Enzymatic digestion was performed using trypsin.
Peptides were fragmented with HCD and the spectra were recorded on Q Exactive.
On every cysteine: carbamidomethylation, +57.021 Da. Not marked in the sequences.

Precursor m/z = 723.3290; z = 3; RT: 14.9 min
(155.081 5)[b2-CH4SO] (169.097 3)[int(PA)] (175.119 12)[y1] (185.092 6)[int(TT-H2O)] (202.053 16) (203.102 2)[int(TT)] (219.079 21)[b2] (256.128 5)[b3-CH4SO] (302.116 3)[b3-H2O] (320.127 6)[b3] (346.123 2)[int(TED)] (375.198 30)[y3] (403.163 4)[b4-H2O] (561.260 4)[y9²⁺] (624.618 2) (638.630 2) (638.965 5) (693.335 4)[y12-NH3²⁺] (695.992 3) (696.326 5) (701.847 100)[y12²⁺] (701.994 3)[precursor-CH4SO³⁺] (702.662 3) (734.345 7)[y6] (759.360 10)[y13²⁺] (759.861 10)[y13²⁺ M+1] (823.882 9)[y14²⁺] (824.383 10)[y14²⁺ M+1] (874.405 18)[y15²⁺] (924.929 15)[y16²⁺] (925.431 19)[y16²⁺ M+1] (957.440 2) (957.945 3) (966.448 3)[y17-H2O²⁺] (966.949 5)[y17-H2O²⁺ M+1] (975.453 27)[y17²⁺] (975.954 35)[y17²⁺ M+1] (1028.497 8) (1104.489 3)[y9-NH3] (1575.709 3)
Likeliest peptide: AM(ox)TTTEDPALACRPFDAER
Certainty: very strong, 99%
Modifications: oxidation on M2
Molecular formula: C89H142N26O33S2
Calculated mass: 2166.9674 Da
Matched intensity: 88%
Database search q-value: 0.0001
From protein: 3-oxoacyl-[acyl-carrier-protein] synthase 2 (Cthe_0932, A3DDY7)
Residues: 207-225
Species: Acetivibrio thermocellus
Measured neutral mass: 2166.965 Da